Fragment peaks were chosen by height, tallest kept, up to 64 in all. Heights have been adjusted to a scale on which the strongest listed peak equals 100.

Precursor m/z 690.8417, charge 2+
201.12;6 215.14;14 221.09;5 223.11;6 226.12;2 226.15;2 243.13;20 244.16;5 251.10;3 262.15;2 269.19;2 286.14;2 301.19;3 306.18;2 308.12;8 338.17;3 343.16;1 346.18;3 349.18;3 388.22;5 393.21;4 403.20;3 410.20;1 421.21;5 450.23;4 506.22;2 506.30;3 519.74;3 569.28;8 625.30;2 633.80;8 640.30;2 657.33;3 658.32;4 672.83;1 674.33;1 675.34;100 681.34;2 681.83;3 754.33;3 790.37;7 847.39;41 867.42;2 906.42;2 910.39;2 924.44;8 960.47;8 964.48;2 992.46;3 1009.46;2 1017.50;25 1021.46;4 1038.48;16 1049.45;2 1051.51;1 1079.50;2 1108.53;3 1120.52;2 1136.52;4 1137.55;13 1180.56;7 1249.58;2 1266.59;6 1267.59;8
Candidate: LSYGIGDPQTSSR - very strong, 99%
Calculated mass: 1379.6681 Da
Protein: DUF4136 domain-containing protein (CT1157, Q8KD97)
Residues: 110-122
Species: Chlorobaculum tepidum
Precursor neutral mass: 1379.669 Da
Identified fragments: y2 = 262.15 | y3 = 349.18 | y4 = 450.23 | y6 = 675.34 | y6^2 = 338.17 | y7 = 790.37 | y8 = 847.39 | y9 = 960.47 | y10 = 1017.50 | y11 = 1180.56 | y12 = 1267.59 | b2 = 201.12 | b4 = 421.21 | y6-18 = 657.33 | y6-17 = 658.32 | y12-18 = 1249.58 | y12-18^2 = 625.30 | b3-18 = 346.18 | b4-18 = 403.20 | a4 = 393.21 | p-18^2 = 681.83 | int YG = 221.09 | int SY-28 = 223.11 | int PQ = 226.12 | int SY = 251.10 | int IGD = 286.14 | int SYG = 308.12 | int GIGD = 343.16

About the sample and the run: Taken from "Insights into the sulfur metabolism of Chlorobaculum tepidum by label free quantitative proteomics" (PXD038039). Sample: Chlorobaculum tepidum TLS. Recorded for this sample: material: whole cell lysate; time: 20 hours post incubation. Peptides were produced with trypsin as the protease. Fragmentation | HCD.